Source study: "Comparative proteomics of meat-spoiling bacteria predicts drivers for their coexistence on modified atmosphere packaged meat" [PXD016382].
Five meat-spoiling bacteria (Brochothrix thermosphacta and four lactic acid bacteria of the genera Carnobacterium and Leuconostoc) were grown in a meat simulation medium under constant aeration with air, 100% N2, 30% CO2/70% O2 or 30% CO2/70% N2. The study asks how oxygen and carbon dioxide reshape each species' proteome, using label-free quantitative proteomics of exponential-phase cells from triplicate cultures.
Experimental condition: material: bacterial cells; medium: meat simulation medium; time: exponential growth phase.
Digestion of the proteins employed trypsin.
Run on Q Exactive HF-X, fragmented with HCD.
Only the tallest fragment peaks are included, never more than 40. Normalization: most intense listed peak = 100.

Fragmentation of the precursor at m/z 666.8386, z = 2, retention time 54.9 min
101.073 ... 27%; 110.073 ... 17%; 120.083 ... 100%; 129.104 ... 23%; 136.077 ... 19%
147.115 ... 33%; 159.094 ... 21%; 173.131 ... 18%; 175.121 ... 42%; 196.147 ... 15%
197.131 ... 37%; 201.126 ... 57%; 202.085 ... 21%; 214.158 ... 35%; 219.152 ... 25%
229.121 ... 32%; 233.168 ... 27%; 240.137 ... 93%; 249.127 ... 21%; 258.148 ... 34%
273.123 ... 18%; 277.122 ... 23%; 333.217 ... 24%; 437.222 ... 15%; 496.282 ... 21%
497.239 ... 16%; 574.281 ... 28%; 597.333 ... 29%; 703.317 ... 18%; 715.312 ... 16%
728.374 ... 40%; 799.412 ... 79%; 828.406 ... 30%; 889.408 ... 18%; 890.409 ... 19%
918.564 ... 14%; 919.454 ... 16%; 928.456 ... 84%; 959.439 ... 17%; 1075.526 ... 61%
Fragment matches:
mz,ion
147.115,y(1)
333.217,y(3)
496.282,y(4)
597.333,y(5)
728.374,y(6)
799.412,y(7)
928.456,y(8)
1075.526,y(9)
258.148,b(3)
129.104,y(1)-H2O
240.137,b(3)-H2O
173.131,SL-CO internal
201.126,SL internal
249.127,FE-CO internal
277.122,FE internal
120.083,immonium F
136.077,immonium Y
Best candidate: GSLFEAMTYSVK, 99%
Modified residues: none
Formula: C60H93N13O19S
Theoretical neutral mass: 1331.6431 Da
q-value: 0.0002
Protein match: Farnesyl diphosphate synthase (RAK27_06625, A0AAW9JRU1)
Protein positions: 30-41
Order not shown by the fragments: G1-L3, S10-V11